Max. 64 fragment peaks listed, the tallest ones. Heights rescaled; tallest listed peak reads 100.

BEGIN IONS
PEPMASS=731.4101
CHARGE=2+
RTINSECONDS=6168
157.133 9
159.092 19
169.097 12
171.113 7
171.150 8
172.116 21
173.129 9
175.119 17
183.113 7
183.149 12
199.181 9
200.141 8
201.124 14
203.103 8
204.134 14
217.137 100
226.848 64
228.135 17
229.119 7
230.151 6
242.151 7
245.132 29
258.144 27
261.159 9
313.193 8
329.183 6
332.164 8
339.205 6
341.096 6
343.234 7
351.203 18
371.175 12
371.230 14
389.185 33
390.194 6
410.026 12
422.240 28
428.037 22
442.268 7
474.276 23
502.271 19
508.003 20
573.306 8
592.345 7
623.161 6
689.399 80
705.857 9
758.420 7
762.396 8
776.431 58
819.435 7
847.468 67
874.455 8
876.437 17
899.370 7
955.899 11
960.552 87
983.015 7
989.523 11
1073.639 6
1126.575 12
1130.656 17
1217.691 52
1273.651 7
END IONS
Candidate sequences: {"MISGILASPGIAFGK": "almost certain"}
Modified residues: none; Formula: C67H112N16O18S; Calculated monoisotopic mass: 1460.8061 Da; Precursor error: -0.3 ppm; Intensity explained: 63%; Bonds covered: 11 of 14; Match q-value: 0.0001; Source protein: Phosphoenolpyruvate-protein phosphotransferase (ptsI, P08839); Position in protein: 1-15; Species: Escherichia coli; Neutral mass: 1460.806 Da
Annotation: y2 +GK = 204.134, y3 +F = 351.203, y4 +A = 422.240, y6 +GI = 592.345, y7 +P = 689.399, y8 +S = 776.431, y9 +A = 847.468, y10 +L = 960.552, y11 +I = 1073.639, y12 +G = 1130.656, y13 +S = 1217.691, b2 +MI = 245.132, b3 +S = 332.164, b4 +G = 389.185, b5 +I = 502.271, y8-H2O = 758.420, b4-H2O = 371.175, a2 = 217.137, a5 = 474.276, int(GI) = 171.113, int(IS-CO) = 173.129, int(IS-H2O) = 183.113, int(IS) = 201.124, int(GIA) = 242.151, int(ISG) = 258.144, int(PGIA) = 339.205, int(ISGI) = 371.230

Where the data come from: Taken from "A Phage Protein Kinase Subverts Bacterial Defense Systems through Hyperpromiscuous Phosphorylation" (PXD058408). The sample was sourced from Escherichia coli. Sample details: material: cells. Proteolysis was carried out with trypsin. Fragmentation = HCD.